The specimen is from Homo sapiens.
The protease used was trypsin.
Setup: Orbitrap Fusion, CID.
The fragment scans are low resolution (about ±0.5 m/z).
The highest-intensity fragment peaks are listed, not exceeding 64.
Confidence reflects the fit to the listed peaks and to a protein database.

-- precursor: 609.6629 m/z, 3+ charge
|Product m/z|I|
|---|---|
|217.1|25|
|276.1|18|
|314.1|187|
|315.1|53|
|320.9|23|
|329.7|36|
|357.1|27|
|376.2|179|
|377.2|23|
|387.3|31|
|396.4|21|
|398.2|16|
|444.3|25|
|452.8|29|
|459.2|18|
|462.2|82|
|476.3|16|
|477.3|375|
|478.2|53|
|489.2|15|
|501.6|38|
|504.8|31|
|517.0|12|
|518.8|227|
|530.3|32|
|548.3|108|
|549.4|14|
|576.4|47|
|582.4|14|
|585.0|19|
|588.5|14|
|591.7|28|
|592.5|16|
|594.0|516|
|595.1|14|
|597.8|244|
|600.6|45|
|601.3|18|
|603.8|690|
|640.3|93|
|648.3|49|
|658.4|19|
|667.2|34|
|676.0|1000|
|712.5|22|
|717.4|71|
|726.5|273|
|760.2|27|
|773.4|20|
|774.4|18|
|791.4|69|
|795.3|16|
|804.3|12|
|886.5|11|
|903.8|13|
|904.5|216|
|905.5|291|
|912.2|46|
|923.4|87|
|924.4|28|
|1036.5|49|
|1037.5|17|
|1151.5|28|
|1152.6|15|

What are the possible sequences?
- (+229.16)-DGVM(+15.99)FQIDQATK(+229.16): 99%

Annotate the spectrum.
[(676.0, "b10^2"), (603.8, "precursor-18^3"), (477.3, "y2"), (905.5, "b6-18"), (726.5, "b11^2"), (518.8, "b7^2"), (904.5, "y6"), (376.2, "y1"), (548.3, "y3"), (640.3, "b9^2"), (923.4, "b6"), (462.2, "b6^2"), (717.4, "b11-18^2"), (791.4, "y5"), (478.2, "y2 iso1"), (1036.5, "b7"), (648.3, "b4"), (576.4, "b8^2"), (530.3, "y3-18"), (452.8, "y6^2"), (1151.5, "b8"), (924.4, "b6 iso1"), (377.2, "y1 iso1"), (396.4, "y5^2"), (773.4, "y5-18"), (1037.5, "b7 iso1"), (1152.6, "b8 iso1"), (549.4, "y3 iso1")]